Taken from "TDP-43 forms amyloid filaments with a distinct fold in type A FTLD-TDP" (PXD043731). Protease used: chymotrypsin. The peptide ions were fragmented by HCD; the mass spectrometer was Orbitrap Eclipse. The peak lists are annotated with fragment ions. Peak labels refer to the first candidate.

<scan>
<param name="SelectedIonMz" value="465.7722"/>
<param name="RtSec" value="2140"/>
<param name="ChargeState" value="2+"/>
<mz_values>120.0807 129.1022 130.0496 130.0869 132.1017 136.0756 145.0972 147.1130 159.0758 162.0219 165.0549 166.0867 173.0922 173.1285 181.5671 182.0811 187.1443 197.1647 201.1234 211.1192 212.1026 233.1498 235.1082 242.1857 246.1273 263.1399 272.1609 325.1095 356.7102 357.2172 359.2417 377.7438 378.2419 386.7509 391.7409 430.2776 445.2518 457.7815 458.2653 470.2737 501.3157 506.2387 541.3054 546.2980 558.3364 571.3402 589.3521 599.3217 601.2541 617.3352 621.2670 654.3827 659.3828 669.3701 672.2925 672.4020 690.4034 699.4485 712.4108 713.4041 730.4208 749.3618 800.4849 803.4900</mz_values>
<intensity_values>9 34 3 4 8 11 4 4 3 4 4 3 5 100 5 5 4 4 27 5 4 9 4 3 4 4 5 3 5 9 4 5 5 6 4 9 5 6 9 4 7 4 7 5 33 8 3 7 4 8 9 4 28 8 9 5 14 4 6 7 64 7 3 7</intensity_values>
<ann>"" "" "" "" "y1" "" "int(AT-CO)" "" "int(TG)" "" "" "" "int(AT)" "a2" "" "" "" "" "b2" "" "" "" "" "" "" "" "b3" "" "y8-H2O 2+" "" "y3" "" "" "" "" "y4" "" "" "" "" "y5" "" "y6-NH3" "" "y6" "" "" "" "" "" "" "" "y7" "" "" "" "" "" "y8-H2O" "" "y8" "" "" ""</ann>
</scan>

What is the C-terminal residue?
Leucine or isoleucine, symbol L/I.

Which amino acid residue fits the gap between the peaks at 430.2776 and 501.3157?
Between the peaks lies a gap of 71.0381, matching alanine (A), for which the residue mass is 71.0371.

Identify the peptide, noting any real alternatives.
SIATGAAARL - near certain, 99%

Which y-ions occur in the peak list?
y1, y3, y4, y5, y6, y7 and y8.

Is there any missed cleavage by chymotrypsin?
It has none.

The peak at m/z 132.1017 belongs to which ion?
Ion: y1. m/z: 132.1017. Corresponds to the last residue (L), charge 1+.